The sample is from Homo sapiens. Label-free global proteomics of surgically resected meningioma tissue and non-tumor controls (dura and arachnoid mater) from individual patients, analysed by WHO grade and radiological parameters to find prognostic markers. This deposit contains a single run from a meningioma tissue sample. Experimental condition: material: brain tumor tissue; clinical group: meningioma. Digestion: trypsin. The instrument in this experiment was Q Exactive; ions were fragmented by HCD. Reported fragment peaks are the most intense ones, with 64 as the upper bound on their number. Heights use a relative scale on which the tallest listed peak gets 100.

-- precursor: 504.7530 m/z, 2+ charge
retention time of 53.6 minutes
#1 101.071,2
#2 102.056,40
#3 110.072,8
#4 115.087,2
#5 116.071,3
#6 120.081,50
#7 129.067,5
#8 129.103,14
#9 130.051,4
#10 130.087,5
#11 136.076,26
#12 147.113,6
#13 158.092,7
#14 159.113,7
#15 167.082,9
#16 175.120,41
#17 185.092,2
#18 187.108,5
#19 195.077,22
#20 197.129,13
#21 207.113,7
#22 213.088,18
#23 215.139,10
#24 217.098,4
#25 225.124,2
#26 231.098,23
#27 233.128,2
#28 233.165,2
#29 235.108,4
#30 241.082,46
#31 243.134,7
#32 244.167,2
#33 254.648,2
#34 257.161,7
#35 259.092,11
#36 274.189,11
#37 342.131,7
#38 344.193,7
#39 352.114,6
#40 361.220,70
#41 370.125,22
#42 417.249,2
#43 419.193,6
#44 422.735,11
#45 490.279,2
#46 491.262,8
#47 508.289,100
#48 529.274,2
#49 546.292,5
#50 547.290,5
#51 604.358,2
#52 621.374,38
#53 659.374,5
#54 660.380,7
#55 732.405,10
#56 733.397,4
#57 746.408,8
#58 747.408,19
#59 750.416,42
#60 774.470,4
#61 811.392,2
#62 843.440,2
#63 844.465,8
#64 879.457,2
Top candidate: EEELFSVR
P(correct): 99%
Modified residues: none; Elemental formula: C44H69N11O16; Mass error: -0.9 ppm; Share of listed intensity explained: 70%; Source protein: Plectin (PLEC, Q15149); Residues: 2364-2371; Taxon: Homo sapiens; Cleavage: one end was not made by the enzyme
Ion assignments:
175.120	y1
274.189	y2
361.220	y3
508.289	y4
254.648	y4++
621.374	y5
750.416	y6
879.457	y7
259.092	b2
158.092	y1-NH3
257.161	y2-NH3
344.193	y3-NH3
490.279	y4-H2O
491.262	y4-NH3
732.405	y6-H2O
733.397	y6-NH3
241.082	b2-H2O
370.125	b3-H2O
102.056	a1
231.098	a2
159.113	internal-SV-CO
187.108	internal-SV
207.113	internal-FS-CO
215.139	internal-EL-CO
217.098	internal-FS-H2O
225.124	internal-EL-H2O
235.108	internal-FS
243.134	internal-EL
120.081	imm F